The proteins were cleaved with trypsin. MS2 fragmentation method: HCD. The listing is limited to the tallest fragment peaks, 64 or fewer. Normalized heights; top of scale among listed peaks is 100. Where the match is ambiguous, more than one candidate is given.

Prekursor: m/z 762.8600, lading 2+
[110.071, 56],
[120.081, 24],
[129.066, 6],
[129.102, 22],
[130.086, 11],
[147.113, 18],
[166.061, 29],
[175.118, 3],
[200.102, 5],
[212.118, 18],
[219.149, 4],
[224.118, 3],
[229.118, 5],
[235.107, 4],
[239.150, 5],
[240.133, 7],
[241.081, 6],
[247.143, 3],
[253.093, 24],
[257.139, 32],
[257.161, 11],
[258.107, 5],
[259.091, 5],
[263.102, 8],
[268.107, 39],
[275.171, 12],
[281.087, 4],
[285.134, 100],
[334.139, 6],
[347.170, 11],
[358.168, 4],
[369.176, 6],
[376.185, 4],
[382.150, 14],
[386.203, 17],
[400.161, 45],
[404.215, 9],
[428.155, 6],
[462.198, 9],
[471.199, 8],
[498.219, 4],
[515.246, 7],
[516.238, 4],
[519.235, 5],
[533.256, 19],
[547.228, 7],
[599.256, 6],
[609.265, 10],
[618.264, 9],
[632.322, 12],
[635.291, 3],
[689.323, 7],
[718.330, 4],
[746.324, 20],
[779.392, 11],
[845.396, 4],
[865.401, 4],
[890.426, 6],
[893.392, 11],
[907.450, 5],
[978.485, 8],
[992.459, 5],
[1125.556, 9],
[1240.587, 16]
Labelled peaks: 110.071 [imm H] | 120.081 [imm F] | 129.102 [y1-H2O] | 130.086 [y1-NH3] | 147.113 [y1] | 200.102 [int AQ] | 219.149 [int FV-CO] | 229.118 [int VE] | 235.107 [int DF-CO] | 241.081 [int EE-H2O] | 247.143 [int FV] | 253.093 [int HD] | 257.139 [a2] | 257.161 [y2-H2O] | 258.107 [int EQ] | 259.091 [int EE] | 263.102 [int DF] | 275.171 [y2] | 285.134 [b2] | 334.139 [int DFA] | 347.170 [int FAQ] | 376.185 [int FVE] | 382.150 [b3-H2O] | 386.203 [y3-H2O] | 400.161 [b3] | 404.215 [y3] | 462.198 [int DFAQ] | 471.199 [int HDFA] | 515.246 [y4-H2O] | 519.235 [a4] | 533.256 [y4] | 547.228 [b4] | 618.264 [b5] | 632.322 [y5] | 689.323 [y11++] | 718.330 [a6] | 746.324 [b6] | 779.392 [y6] | 865.401 [a7] | 890.426 [y7-NH3] | 893.392 [b7] | 907.450 [y7] | 978.485 [y8] | 992.459 [b8] | 1125.556 [y9] | 1240.587 [y10]
Plausible peptides: {"FHDFAQFVEEQK": 0.99}
Elemental formula: C71H97N17O21
Monoisotopic mass: 1523.7045 Da
Share of listed intensity explained: 80%
Residues whose order the peaks leave open: none